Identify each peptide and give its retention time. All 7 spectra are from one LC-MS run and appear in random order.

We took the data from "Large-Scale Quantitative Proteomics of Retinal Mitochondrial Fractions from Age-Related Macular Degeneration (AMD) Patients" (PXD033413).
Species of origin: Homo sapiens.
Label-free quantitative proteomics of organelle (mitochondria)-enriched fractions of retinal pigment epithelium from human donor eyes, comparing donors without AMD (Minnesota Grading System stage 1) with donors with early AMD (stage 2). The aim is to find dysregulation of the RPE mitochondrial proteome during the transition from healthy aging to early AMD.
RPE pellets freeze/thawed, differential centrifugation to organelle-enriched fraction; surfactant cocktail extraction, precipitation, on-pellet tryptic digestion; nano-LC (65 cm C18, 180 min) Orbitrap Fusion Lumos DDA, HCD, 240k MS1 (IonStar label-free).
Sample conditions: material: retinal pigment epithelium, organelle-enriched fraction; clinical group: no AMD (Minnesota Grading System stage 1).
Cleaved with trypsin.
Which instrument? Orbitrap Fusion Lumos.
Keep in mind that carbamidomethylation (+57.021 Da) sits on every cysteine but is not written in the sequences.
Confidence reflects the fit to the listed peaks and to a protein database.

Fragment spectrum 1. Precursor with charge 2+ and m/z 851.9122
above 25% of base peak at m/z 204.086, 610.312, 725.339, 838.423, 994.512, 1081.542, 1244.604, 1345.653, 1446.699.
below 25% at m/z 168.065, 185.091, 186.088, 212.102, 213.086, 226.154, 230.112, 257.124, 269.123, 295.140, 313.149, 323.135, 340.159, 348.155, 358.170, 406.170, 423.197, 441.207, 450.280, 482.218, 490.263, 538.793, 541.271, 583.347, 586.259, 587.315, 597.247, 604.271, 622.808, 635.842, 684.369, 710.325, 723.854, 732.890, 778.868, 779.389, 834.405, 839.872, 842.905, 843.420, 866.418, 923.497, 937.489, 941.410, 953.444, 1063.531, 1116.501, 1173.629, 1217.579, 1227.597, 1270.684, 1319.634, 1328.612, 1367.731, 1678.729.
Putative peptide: AGQTTYSGVIDCFRK
Estimated probability: 99%
Assigned peaks: y9 (1081.542); y10 (1244.604); y8 (994.512); y11 (1345.653); y6 (838.423); y4 (610.312); y12 (1446.699); y5 (725.339); b3 (257.124); y7 (937.489); b5-H2O (441.207); b4 (358.170); int(QT-H2O) (212.102); b4-H2O (340.159); precursor-H2O 2+ (842.905); y12 2+ (723.854); y9-H2O (1063.531); int(QT) (230.112); b6-H2O (604.271); y10 2+ (622.808); int(GQ) (186.088); y3 (450.280); y9 2+ (541.271)
Elution time: 55.0 minutes

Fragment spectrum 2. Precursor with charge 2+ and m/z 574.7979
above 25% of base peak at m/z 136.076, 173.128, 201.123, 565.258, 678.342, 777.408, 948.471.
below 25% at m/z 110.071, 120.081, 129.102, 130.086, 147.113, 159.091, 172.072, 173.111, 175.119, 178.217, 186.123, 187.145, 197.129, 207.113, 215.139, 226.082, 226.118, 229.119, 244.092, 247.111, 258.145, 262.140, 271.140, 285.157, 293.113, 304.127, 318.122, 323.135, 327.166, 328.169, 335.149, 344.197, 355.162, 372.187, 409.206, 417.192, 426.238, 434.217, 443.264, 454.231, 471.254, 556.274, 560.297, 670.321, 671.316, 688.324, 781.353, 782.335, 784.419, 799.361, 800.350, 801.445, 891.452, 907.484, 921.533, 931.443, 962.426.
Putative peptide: SLGNVIMVCR
Estimated probability: 99%
Assigned peaks: y5 (678.342); y8 (948.471); a2 (173.128); y4 (565.258); b2 (201.123); y6 (777.408); y3 (434.217); y7 (891.452); y1 (175.119); y8-NH3 (931.443); b4 (372.187); b5 (471.254); y2 (335.149); int(GN) (172.072); b3 (258.145); int(GNV) (271.140); b4-NH3 (355.162); int(VIM) (344.197); b5-NH3 (454.231); int(LGN) (285.157); y3-NH3 (417.192); y2-NH3 (318.122)
Elution time: 64.7 minutes

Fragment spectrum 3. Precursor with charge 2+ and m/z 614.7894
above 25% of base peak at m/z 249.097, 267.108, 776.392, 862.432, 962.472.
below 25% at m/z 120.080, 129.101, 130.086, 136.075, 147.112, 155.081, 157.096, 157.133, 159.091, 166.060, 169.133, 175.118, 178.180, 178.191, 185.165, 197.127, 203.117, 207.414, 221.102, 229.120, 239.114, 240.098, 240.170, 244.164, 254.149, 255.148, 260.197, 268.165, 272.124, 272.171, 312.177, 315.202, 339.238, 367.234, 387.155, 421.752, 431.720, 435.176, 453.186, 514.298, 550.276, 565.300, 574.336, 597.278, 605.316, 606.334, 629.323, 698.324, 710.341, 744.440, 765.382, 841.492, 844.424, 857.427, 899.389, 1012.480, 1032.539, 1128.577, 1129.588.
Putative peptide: EHWFDELPR
Estimated probability: 99%
Assigned peaks: y7 (962.472); y6 (776.392); b2 (267.108); b2-H2O (249.097); imm(F) (120.080); y4 (514.298); y5 (629.323); b3-H2O (435.176); b3 (453.186); y1 (175.118); y2-NH3 (255.148); y2 (272.171); imm(W) (159.091); a2 (239.114)
Probably mixed in: VGDDPAVWQLK, charge 2, m/z 614.32; its peaks: y1 (147.112); b2 (157.096); y2 (260.197); b3 (272.124); y4 (574.336); y6 (744.440); y7 (841.492)
Elution time: 69.7 minutes

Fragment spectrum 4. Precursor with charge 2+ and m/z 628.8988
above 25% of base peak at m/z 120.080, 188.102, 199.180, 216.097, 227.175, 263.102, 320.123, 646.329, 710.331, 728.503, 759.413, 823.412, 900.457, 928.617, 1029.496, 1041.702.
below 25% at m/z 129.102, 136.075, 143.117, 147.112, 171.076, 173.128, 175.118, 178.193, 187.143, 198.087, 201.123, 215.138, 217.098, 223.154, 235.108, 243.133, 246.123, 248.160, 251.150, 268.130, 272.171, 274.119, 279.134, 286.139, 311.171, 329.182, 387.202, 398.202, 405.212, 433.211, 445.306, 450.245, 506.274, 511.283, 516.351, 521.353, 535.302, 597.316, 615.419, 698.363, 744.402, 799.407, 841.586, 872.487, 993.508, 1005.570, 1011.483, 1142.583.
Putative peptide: NTISLLVAGLKK
Estimated probability: 99%
Assigned peaks: y9 (928.617); b2 (216.097); y10 (1041.702); y7 (728.503); a2 (188.102); y6 (615.419); y8 (841.586); b3-H2O (311.171); b2-H2O (198.087); y1-H2O (129.102); y5 (516.351); y1 (147.112); b3 (329.182); b4-H2O (398.202); y10 2+ (521.353); b5-H2O (511.283)
Probably mixed in: ILETTTFFQR, charge 2, m/z 628.34; its peaks: y1 (175.118); b2 (227.175); y3 (450.245); y4 (597.316); y5 (698.363); y6 (799.407); y7 (900.457); y8 (1029.496); y9 (1142.583)
Elution time: 79.6 minutes

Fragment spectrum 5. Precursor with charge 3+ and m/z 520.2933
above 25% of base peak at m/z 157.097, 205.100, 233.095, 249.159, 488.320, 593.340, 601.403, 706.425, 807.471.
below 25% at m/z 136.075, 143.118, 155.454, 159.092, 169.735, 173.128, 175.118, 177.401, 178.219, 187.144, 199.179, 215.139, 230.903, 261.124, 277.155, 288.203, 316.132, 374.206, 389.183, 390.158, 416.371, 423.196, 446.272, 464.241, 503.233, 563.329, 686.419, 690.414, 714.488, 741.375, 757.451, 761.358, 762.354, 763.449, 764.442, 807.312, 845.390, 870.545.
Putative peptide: IHHDVNELLSLLR
Estimated probability: 99%
Assigned peaks: y5 (601.403); y4 (488.320); y1 (175.118); b7 (845.390); b7 2+ (423.196); y6 (714.488); b4 (503.233); y2 (288.203)
Probably mixed in: TMTLFSALR, charge 2, m/z 520.28; its peaks: b2 (233.095); y4 (446.272); y5 (593.340); y6 (706.425); y7 (807.471)
Elution time: 96.5 minutes

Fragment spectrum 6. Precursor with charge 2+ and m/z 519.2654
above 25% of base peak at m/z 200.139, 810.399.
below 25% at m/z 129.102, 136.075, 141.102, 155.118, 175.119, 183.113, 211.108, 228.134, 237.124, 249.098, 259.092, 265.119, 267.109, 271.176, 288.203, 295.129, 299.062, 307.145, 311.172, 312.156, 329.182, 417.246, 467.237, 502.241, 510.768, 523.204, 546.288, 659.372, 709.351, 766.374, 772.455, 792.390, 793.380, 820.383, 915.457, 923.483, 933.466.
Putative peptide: NITYEELR
Estimated probability: 99%
Assigned peaks: y6 (810.399); a2 (200.139); y5 (709.351); b2 (228.134); y4 (546.288); y2 (288.203); y1 (175.119); y3 (417.246); b3 (329.182); int(TY-CO) (237.124); b3-H2O (311.172); y6-H2O (792.390); y6-NH3 (793.380); int(TYEE) (523.204); imm(Y) (136.075); y2-NH3 (271.176); int(TY) (265.119); b2-NH3 (211.108); y7 (923.483); int(EE) (259.092); b3-NH3 (312.156)
Elution time: 41.7 minutes

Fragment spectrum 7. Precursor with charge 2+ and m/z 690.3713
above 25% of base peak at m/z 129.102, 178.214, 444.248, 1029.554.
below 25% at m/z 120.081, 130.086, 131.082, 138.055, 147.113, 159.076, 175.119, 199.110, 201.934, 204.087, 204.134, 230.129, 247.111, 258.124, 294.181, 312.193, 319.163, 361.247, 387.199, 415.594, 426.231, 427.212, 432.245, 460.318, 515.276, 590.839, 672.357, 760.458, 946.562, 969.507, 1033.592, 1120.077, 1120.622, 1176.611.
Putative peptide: SATSSSVSNVVITK
Estimated probability: 99%
Assigned peaks: y1-H2O (129.102); y9 (946.562); y10 (1033.592); y1 (147.113); y7 (760.458); y11 (1120.622); y4 (460.318); b2 (159.076); a2 (131.082); y3 (361.247); y1-NH3 (130.086)
Elution time: 37.3 minutes